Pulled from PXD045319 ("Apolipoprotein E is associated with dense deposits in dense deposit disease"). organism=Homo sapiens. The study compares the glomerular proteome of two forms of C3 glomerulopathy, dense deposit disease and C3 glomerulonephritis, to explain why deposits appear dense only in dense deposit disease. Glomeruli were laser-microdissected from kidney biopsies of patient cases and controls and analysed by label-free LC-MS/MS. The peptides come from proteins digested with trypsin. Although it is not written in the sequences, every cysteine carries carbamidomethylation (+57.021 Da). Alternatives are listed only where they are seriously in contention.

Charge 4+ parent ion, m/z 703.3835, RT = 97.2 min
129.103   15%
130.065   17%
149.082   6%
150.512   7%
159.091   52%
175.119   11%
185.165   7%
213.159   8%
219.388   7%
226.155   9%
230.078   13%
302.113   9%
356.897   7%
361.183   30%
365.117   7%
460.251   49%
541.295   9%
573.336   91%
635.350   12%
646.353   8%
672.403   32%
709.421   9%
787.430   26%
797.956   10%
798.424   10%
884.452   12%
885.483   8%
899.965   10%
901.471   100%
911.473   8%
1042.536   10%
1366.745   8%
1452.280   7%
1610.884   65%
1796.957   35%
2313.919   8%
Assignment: SDPKLQELMKVLIDWINDVLVGER
Posterior probability: 0.99
Elemental formula: C126H208N32O38S
Calculated monoisotopic mass: 2809.5048 Da
Mass error: +0.0 ppm
Matched intensity: 82%
Backbone bonds with an ion: 13 of 23
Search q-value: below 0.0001
Species: Homo sapiens
Neutral mass: 2809.505 Da
Fragment ions:
129.103   15% [?]
130.065   17% [?]
149.082   6% [?]
150.512   7% [?]
159.091   52% [immonium W]
175.119   11% [y1]
185.165   7% [VL-CO internal]
213.159   8% [VL internal]
219.388   7% [?]
226.155   9% [PK internal]
230.078   13% [ND internal]
302.113   9% [DW internal]
356.897   7% [?]
361.183   30% [y3]
365.117   7% [?]
460.251   49% [y4]
541.295   9% [b5]
573.336   91% [y5]
635.350   12% [b11²⁺]
646.353   8% [?]
672.403   32% [y6]
709.421   9% [PKLQEL internal]
787.430   26% [y7]
797.956   10% [?]
798.424   10% [?]
884.452   12% [y8-NH3]
885.483   8% [?]
899.965   10% [?]
901.471   100% [y8]
911.473   8% [b8]
1042.536   10% [b9]
1366.745   8% [?]
1452.280   7% [?]
1610.884   65% [b14]
1796.957   35% [b15]
2313.919   8% [?]